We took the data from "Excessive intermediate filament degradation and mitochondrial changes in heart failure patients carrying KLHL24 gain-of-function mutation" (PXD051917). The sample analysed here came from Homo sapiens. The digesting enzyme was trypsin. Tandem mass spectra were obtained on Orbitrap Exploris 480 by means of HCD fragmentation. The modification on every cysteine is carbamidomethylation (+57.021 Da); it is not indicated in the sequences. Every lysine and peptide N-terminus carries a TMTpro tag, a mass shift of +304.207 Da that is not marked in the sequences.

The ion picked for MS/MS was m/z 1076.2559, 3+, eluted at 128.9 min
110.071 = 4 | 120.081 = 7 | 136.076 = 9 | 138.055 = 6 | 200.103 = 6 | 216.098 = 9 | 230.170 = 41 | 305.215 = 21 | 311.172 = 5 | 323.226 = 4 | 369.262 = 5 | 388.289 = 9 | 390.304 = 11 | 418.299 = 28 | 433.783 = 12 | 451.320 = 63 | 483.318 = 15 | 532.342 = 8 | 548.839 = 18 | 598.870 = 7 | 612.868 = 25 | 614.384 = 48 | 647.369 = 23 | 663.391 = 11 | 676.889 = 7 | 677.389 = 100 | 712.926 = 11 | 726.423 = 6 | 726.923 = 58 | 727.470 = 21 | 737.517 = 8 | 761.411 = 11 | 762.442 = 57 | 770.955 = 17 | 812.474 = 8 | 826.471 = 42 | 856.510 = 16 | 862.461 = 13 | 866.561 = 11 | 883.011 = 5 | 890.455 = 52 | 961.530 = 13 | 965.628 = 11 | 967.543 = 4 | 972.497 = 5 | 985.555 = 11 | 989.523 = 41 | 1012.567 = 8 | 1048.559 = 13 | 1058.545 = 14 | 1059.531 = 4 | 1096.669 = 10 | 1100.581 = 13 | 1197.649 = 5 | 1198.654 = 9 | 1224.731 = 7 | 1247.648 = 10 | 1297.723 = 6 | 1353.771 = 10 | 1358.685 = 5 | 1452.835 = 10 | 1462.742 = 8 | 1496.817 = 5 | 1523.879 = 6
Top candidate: KEVMQEVAQLSQFDEELYK (confidence 0.99)
Precursor error: +1.4 ppm
Intensity explained: 62%
Bond coverage: 17 of 18
Protein: Serine--tRNA ligase, cytoplasmic (SARS1, P49591)
Residues: 231-249
Species: Homo sapiens
Observed mass: 3225.746 Da
Order not shown by the fragments: S11-Q12
Interpreted peaks:
mz,ion
677.389,b6++
451.320,y1
726.923,b7++
762.442,b8++
614.384,y2
826.471,b9++
612.868,b5++
305.215,cleaved tag
727.470,y3
548.839,b4++
856.510,y4
483.318,b3++
1100.581,y6
433.783,b2++
965.628,b3
866.561,b2
985.555,y5
1452.835,b7
1247.648,y7
1353.771,b6
1096.669,b4
216.098,internal SQ
136.076,Y immonium
1462.742,y9
737.517,b1
1224.731,b5
120.081,F immonium
1523.879,b8
200.103,internal AQ
883.011,b10++
369.262,b1++
1358.685,y8-NH3
967.543,y5-H2O